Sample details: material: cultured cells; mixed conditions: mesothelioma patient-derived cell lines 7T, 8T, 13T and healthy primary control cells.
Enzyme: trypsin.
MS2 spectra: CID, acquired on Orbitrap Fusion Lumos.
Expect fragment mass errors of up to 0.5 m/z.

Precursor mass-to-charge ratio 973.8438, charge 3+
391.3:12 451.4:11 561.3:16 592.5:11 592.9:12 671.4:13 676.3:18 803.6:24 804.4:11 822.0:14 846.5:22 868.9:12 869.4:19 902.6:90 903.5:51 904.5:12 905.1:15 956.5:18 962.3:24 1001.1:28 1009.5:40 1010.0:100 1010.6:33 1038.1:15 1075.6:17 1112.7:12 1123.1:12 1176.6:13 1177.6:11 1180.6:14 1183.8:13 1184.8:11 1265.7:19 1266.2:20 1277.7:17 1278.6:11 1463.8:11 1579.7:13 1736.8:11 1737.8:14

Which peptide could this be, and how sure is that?
VDK(+304.21)GVVPLAGTDGETTTQGLDGLSER, probability 0.99

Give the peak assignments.
902.6: b6
903.5: b6 M+1
1009.5: y20^2+
803.6: b5
846.5: y8
1265.7: b23^2+
676.3: y6
956.5: y9-H2O
1075.6: y10
1277.7: y12
561.3: y5
822.0: b14^2+
1737.8: y17 M+1
1176.6: y11
671.4: b11^2+
1183.8: b9
1112.7: b8
391.3: y3
868.9: y17^2+
1463.8: y14
1278.6: y12 M+1
592.5: b9^2+
1736.8: y17
1184.8: b9 M+1
804.4: b5 M+1
1177.6: y11 M+1